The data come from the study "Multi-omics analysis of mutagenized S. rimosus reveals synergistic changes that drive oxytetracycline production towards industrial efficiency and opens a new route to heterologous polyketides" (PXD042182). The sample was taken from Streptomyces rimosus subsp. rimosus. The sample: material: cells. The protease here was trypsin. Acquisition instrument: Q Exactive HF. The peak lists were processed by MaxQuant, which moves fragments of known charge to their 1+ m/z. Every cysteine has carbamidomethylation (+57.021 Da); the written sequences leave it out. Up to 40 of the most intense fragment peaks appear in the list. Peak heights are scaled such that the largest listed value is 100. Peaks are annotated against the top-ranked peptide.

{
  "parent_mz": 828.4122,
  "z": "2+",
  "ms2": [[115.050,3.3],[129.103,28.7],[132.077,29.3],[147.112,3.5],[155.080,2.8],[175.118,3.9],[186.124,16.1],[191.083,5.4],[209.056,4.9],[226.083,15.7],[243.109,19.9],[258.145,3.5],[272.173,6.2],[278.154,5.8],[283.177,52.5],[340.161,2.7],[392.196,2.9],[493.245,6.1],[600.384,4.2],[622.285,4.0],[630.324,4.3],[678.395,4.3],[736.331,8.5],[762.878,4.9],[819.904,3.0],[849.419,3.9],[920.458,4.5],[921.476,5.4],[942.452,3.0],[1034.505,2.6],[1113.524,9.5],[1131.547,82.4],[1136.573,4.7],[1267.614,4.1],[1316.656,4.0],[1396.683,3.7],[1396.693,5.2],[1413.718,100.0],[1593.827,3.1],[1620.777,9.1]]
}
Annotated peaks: 147.11 is y1, 278.15 is y2, 392.20 is y3, 493.25 is y4, 622.29 is y5, 736.33 is y6, 849.42 is y7, 920.46 is y8, 1034.51 is y9, 1131.55 is y10, 630.32 is y11++, 1316.66 is y12, 1413.72 is y13, 243.11 is b2, 340.16 is b3, 129.10 is y1-H2O, 1113.52 is y10-H2O, 1396.69 is y13-NH3, 762.88 is y14-NH3++, 226.08 is b2-NH3, 819.90 is p-NH3++, 155.08 is int PG, 186.12 is int GK, 283.18 is int PGK
Putative peptide: NQPGKPNAINETNMK
ID confidence: 99%
Modifications: none
Elemental formula: C68H114N22O24S
Mass error: +0.1 ppm
Matched intensity: 80%
Bond coverage: 13 of 14
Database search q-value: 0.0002
Species: Streptomyces rimosus
Residues whose order the peaks leave open: N1-Q2